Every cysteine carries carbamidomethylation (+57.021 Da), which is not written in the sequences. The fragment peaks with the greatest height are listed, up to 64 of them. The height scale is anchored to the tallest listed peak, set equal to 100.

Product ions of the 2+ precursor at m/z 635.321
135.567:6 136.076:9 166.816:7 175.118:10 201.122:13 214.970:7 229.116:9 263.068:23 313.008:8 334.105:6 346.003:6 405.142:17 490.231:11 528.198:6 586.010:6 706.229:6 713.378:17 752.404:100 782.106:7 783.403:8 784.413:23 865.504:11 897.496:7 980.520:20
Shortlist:
#1 AAM[Oxidation]DLPFFVSR: 0.90
Molecular formula: C58H88N14O16S
Matched intensity: 61%
Cleavages seen: 4 of 10
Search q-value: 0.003
Source protein: Elongator complex protein 5 (CELE_W09B6.4, A0A486WV58)
Location: 271-281
Protein's organism: Caenorhabditis elegans
Measured neutral mass: 1268.627 Da
Annotated peaks: 175.118 y1; 752.404 y6; 865.504 y7; 980.520 y8; 405.142 b4; 201.122 internal DL-CO; 229.116 internal DL; 263.068 internal M[Oxidation]D; 334.105 internal AM[Oxidation]D

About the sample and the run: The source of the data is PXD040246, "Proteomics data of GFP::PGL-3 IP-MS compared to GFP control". Sample origin: Caenorhabditis elegans. Sample details: material: embryos; treatment: heat stress (26 °C); extract: GFP-Trap immunoprecipitation. Protein cleavage by trypsin. Acquisition: HCD on Orbitrap Exploris 480.